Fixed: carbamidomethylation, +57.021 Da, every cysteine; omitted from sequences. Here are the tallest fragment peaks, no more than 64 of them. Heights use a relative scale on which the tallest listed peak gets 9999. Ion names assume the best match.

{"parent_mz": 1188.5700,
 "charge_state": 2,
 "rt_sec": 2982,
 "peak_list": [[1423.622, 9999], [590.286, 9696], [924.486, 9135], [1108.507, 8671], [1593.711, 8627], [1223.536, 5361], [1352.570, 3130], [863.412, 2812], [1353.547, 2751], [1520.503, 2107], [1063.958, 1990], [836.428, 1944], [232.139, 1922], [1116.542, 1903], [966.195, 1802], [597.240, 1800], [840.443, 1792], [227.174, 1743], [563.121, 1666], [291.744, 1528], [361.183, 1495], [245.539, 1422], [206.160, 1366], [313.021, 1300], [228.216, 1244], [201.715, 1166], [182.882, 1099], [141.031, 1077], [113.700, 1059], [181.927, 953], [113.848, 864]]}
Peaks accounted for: {"227.17": "b2+", "232.14": "y2+", "361.18": "y3+", "590.29": "y5+", "840.44": "b8+", "863.41": "y8+", "1108.51": "y11+", "1223.54": "y12+", "1352.57": "y13+", "1423.62": "y14+", "1593.71": "y16+"}
First choice: ILAN[Deamidated]LEQGLAEDGGMSSVTQEGR (70%); alternatively ILANLEQ[Deamidated]GLAEDGGMSSVTQEGR (25%)
Same sequence; the site is what is uncertain.
From protein: Trafficking protein particle complex subunit 12 (TRAPPC12, Q8WVT3); Measured neutral mass: 2375.125 Da

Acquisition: Sample origin: Homo sapiens. The protease used was trypsin. Peptide fragmentation: HCD.